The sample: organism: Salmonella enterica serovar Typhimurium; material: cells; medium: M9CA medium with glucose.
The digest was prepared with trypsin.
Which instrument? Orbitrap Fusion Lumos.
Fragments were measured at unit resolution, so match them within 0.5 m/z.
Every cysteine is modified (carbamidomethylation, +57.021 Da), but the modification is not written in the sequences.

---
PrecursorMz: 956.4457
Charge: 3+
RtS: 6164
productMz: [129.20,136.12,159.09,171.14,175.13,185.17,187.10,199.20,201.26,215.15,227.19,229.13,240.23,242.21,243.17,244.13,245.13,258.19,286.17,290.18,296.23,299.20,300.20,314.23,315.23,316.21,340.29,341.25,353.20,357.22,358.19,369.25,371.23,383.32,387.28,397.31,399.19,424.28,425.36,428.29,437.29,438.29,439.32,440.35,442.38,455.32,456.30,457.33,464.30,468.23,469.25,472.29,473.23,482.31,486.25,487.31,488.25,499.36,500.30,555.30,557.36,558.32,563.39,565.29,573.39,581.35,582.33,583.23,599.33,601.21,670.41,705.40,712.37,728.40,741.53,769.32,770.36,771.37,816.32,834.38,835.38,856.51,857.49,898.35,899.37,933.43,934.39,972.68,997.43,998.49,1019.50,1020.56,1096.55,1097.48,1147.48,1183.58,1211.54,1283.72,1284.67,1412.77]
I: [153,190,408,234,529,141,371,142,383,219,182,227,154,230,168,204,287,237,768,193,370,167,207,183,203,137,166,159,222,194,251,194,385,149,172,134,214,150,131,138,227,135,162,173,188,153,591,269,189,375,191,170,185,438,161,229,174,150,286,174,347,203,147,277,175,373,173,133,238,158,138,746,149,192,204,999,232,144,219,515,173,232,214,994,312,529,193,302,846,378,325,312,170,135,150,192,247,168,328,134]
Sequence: EGVITVEEGSGLENELDVVEGM(ox)QFDR (prob. 80%); else EGVITVEDGTGLQDELDVVEGM(ox)QFDR (prob. 15%)
Another sequence also explains some of the peaks.
Marked peaks under the best match:
  159.09 a2
  175.13 y1
  187.10 b2
  258.19 a3
  286.17 b3
  290.18 y2
  399.19 b4
  437.29 y3
  472.29 a5
  482.31 b5-H2O
  499.36 y8^2
  500.30 b5
  565.29 y4
  581.35 b6-H2O
  582.33 b6-H2O 13C
  599.33 b6
  712.37 y5
  728.40 b7
  769.32 y6
  770.36 y6 13C
  898.35 y7
  899.37 y7 13C
  997.43 y8
  998.49 y8 13C
  1096.55 y9
  1097.48 y9 13C
  1211.54 y10